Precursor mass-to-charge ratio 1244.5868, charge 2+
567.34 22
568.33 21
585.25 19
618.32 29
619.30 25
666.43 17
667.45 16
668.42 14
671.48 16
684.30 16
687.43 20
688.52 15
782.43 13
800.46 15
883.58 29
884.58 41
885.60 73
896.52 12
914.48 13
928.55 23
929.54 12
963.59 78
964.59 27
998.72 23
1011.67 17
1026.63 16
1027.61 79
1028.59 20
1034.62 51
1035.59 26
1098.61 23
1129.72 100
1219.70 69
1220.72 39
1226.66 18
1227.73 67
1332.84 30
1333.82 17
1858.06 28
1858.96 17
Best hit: EADDAEPDAEIIGQAPAMQVVYR - 90%
PTMs: none
Molecular formula: C106H166N28O39S
Calculated mass: 2487.1588 Da
Precursor error: +0.1 ppm
Matched intensity: 34%
Cleavages seen: 6 of 22
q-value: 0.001
Residues whose order the peaks leave open: E1-E6, P7-A9, E10-I11, G13-Q14, P16-R23
Ion assignments: 896.52 = b9-H2O; 914.48 = b9; 963.59 = y8; 964.59 = y8+i; 1034.62 = y9; 1035.59 = y9+i; 1219.70 = y11; 1220.72 = y11+i; 1332.84 = y12; 1333.82 = y12+i; 1858.06 = y17; 1858.96 = y17+i

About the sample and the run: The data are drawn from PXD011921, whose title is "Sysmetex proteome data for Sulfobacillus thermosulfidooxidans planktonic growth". Sample details: organism: Sulfobacillus thermosulfidooxidans; strain: DSM 9293; genome: GCF_900176145.1; material: planktonic cells. Protein digestion was performed with trypsin. The spectra were recorded on LTQ Orbitrap Elite. Fragment m/z values are accurate only to about 0.5.